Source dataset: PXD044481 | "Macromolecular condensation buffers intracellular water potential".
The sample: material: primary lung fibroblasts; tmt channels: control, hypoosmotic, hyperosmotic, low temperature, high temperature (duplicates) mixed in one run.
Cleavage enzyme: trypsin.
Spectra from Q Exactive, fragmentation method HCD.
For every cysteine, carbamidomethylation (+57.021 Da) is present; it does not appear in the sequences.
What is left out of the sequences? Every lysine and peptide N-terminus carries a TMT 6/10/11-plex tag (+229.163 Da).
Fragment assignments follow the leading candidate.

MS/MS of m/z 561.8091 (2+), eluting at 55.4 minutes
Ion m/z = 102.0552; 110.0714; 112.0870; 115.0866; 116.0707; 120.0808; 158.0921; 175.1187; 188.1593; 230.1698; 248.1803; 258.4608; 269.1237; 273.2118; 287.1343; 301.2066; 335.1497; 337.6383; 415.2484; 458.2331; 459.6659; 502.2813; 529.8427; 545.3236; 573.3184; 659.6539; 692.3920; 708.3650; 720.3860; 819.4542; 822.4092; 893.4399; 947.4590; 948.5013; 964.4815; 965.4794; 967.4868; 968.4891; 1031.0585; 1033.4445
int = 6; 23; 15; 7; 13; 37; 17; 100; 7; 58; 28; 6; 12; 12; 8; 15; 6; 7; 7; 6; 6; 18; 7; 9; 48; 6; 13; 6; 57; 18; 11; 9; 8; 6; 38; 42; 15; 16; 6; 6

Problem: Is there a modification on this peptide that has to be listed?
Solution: No, none to report.

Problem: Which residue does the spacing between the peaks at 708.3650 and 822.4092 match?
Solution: That is a gap of 114.0442, so it matches asparagine (N) (residue mass 114.0429).

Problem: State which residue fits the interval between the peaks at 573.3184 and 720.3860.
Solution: The separation is 147.0676, consistent with phenylalanine (F) at residue mass 147.0684.

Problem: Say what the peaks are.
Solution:
175.1187,y1 +R
708.3650,y6
822.4092,y7 +N
301.2066,b1 +A
415.2484,b2 +N
502.2813,b3 +S
573.3184,b4 +A
720.3860,b5 +F
819.4542,b6 +V
948.5013,b7 +E
158.0921,y1-NH3
287.1343,y2-NH3
273.2118,a1
545.3236,a4
692.3920,a5
102.0552,E immonium
112.0870,R-NH3 immonium
120.0808,F immonium
230.1698,intact tag

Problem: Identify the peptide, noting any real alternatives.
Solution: ANSAFVER (very strong, 99%)